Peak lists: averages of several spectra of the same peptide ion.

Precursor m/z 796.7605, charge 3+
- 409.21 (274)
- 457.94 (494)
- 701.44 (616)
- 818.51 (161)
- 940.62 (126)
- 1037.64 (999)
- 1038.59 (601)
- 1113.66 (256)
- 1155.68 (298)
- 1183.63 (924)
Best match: RFGQGEAAPVVAPAPAPAPEVQTK (90%)
Modifications: none
Calculated mass: 2387.2597 Da
Matched intensity: 91%
Organism: Escherichia coli
Residues whose order the peaks leave open: R1-A8, V10-A12, P13-A14, A16-A18, P19-K24
Matched peaks: 409.21 = b8(2+), 457.94 = b9(2+), 701.44 = y6, 940.62 = y9, 1037.64 = y10, 1038.59 = y10 iso1, 1155.68 = a12, 1183.63 = b12

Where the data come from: Sample source (organism): Escherichia coli. Fragmentation technique: HCD. Fragment m/z values are accurate only to about 0.5.